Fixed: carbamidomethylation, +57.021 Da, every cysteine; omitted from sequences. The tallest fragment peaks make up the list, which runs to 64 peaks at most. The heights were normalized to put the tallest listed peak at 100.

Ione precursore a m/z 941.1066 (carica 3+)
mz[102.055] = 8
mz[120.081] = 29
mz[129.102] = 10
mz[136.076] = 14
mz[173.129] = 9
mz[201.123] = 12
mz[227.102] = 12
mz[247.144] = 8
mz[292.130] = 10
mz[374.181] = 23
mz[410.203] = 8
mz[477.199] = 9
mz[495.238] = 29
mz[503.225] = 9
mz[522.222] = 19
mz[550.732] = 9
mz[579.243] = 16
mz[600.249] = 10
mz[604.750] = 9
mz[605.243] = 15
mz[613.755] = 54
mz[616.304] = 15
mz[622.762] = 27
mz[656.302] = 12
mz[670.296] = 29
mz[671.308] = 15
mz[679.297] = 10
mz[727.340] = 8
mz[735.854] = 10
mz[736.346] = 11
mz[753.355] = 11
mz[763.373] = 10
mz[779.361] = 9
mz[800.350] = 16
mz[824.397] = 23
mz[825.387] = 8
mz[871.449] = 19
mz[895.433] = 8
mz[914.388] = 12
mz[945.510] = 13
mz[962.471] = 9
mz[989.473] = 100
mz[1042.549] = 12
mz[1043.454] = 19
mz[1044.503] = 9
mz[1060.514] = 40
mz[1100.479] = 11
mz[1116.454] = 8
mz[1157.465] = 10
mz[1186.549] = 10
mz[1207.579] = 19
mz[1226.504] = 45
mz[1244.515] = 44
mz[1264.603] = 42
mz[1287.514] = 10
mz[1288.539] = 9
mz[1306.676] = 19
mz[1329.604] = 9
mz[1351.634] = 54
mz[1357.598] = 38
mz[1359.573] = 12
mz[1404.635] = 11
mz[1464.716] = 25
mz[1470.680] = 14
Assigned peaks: E immonium (102.055); F immonium (120.081); int SI-CO (173.129); int SI (201.123); int PE (227.102); int SGF (292.130); y(3) (374.181); y(8) 2+ (495.238); y(4) (503.225); b(8) 2+ (522.222); b(9) 2+ (550.732); b(10) 2+ (579.243); b(11)-H2O 2+ (613.755); y(5) (616.304); b(11) 2+ (622.762); b(12)-H2O 2+ (670.296); b(5) (671.308); b(12) 2+ (679.297); b(13)-NH3 2+ (727.340); b(13) 2+ (735.854); int PEFLEH (753.355); y(6) (763.373); b(14) 2+ (779.361); b(6) (800.350); b(7) (914.388); y(8) (989.473); b(8) (1043.454); y(9) (1060.514); b(9) (1100.479); b(10) (1157.465); y(10) (1207.579); b(11)-H2O (1226.504); b(11) (1244.515); y(11) (1264.603); a(12) (1329.604); y(12) (1351.634); b(12) (1357.598); y(13) (1464.716); b(13) (1470.680)
Shortlist:
1. RQQEEENEGGSILSGFAPEFLEHAF, probability 99%
Mods: none
Monoisotopic mass: 2820.2991 Da
Error: -0.4 ppm
Termini: one end was not made by the enzyme

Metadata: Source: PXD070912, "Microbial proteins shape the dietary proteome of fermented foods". Recorded for this sample: material: tempeh; extract: SDS lysate, S-Trap tryptic peptides. Enzyme: trypsin. Tandem mass spectra were obtained on Orbitrap Exploris 480 by means of HCD fragmentation.